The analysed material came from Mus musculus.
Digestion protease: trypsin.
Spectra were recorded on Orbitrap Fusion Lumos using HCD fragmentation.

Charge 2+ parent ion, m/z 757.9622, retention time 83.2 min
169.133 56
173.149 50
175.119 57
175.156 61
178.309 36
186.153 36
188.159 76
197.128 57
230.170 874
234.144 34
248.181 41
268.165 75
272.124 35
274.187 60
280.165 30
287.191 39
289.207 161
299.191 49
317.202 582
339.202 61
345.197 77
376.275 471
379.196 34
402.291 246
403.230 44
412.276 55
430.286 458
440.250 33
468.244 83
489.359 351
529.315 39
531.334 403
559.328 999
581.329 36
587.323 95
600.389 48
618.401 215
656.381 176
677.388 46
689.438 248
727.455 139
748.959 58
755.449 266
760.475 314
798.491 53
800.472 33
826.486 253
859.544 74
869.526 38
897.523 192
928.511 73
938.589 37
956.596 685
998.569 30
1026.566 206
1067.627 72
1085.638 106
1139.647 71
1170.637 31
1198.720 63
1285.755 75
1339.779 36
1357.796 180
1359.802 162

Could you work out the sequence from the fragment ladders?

The neutral mass of the precursor (m/z 757.9622, 2+) is 1513.910 Da.

Here is the y series, read from the C-terminus and starting from water plus a proton (19.018):
y1 376.275: +357.257 = K(+229.16)
y2 489.359: +113.084 = L/I
y3 618.401: +129.042 = E
y4 689.438: +71.037 = A
y5 760.475: +71.037 = A
y6 859.544: +99.069 = V
y7 956.596: +97.052 = P
y8 1085.638: +129.042 = E
y9 1198.720: +113.082 = L/I
Remainder from the last y ion to MH+: 316.20 = S with the terminal +229.16

Here is the b series, read from the N-terminus and starting from a proton (1.007):
b1 317.202: +316.195 = S with the terminal +229.16
b2 430.286: +113.084 = L/I
b3 559.328: +129.042 = E
b4 656.381: +97.053 = P
b5 755.449: +99.068 = V
b6 826.486: +71.037 = A
b7 897.523: +71.037 = A
b8 1026.566: +129.043 = E
b9 1139.647: +113.081 = L/I
Last b -> MH+ - H2O (whole peptide): 357.26 = K(+229.16)

So the match is [+229.1629]-SLEPVAAELK[+229.1629], and its mass works out to 1513.912 Da. Telling L from I takes more than these masses.

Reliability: 0.99
Interpreted peaks: 376.275 [y1+], 489.359 [y2+], 618.401 [y3+], 689.438 [y4+], 760.475 [y5+], 859.544 [y6+], 956.596 [y7+], 1085.638 [y8+], 1198.720 [y9+], 317.202 [b1+], 430.286 [b2+], 559.328 [b3+], 656.381 [b4+], 755.449 [b5+], 826.486 [b6+], 897.523 [b7+], 1026.566 [b8+], 1139.647 [b9+], 600.389 [y3-H2O+], 938.589 [y7-H2O+], 1067.627 [y8-H2O+], 412.276 [b2-H2O+], 289.207 [a1+], 402.291 [a2+], 531.334 [a3+], 727.455 [a5+], 798.491 [a6+], 869.526 [a7+], 998.569 [a8+], 748.959 [prec-H2O++], 169.133 [int PV-CO], 197.128 [int PV], 268.165 [int PVA], 272.124 [int AAE], 339.202 [int PVAA], 468.244 [int PVAAE], 581.329 [int PVAAEL], 230.170 [intact tag]